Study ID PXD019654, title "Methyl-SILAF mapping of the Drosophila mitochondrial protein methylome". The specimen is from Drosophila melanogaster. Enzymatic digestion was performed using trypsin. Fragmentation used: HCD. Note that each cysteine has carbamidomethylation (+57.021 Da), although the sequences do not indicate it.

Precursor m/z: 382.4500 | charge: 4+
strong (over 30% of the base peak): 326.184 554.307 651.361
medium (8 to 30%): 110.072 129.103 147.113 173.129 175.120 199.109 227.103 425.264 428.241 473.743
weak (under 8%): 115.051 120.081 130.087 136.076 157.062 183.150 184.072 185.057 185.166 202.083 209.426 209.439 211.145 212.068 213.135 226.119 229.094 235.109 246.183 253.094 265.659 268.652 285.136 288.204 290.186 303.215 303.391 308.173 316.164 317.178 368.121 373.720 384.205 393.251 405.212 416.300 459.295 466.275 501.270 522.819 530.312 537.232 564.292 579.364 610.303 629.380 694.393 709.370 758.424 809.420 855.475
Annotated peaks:
- 147.113: y1 +K
- 246.183: y2 +V
- 393.251: y3 +F
- 530.312: y4 +H
- 265.659: y4^2+
- 629.380: y5 +V
- 758.424: y6 +E
- 855.475: y7 +P
- 428.241: y7^2+
- 202.083: b2 +SN
- 129.103: y1-H2O
- 130.087: y1-NH3
- 184.072: b2-H2O
- 185.057: b2-NH3
- 110.072: Imm-H
- 120.081: Imm-F
Top candidate: SNNNNKPEVHFVK
Estimated confidence: 99%
Share of listed intensity explained: 19% | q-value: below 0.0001 | From protein: RE40518p (TwdlM, Q9VBE2) | Position in protein: 211-223